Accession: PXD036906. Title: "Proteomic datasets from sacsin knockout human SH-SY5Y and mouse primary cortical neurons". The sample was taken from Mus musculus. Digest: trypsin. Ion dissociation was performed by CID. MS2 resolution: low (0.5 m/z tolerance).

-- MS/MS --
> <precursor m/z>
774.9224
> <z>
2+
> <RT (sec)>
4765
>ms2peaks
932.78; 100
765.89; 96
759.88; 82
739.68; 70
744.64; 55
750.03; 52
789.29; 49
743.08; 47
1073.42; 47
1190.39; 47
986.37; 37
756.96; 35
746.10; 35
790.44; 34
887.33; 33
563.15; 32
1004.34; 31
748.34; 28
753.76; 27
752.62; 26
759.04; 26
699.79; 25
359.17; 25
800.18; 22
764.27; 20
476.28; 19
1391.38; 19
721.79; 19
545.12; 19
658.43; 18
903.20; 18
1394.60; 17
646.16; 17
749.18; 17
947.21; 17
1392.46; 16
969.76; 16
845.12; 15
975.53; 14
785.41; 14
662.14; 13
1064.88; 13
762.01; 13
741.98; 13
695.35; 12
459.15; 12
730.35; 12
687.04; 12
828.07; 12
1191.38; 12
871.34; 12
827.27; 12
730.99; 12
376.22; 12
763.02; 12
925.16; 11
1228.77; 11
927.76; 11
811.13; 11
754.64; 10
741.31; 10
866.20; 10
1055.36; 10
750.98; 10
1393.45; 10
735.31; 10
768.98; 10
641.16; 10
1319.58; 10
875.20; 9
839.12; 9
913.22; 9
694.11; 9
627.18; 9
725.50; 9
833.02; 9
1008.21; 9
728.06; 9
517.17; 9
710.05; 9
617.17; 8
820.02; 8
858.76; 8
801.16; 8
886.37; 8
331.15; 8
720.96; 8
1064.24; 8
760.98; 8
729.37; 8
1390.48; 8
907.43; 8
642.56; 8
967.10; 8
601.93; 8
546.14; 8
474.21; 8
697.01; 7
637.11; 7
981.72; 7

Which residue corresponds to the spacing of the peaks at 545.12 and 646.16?
The gap equals 101.04 and corresponds to threonine (T), which has a residue mass of 101.05.

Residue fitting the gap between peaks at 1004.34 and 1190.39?
The step is 186.05; tryptophan (W) has residue mass 186.08 and matches it.

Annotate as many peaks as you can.
765.89 -> parent-18^2, 1073.42 -> b7, 1190.39 -> y10, 986.37 -> b6, 887.33 -> b5, 563.15 -> y5, 1004.34 -> y9, 359.17 -> b1, 476.28 -> y4, 545.12 -> b2, 903.20 -> y8, 646.16 -> b3, 662.14 -> y6, 1191.38 -> y10 M+1, 741.31 -> b4-18, 1055.36 -> b7-18, 517.17 -> a2, 886.37 -> y8-17, 331.15 -> a1

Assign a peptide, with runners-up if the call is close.
(tmt)-EWTLQVSPFGR
Certainty: 0.99
Runners-up: -

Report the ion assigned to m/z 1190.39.
Peak m/z 1190.39 -> y10: the last 10 residues (WTLQVSPFGR), charge 1+.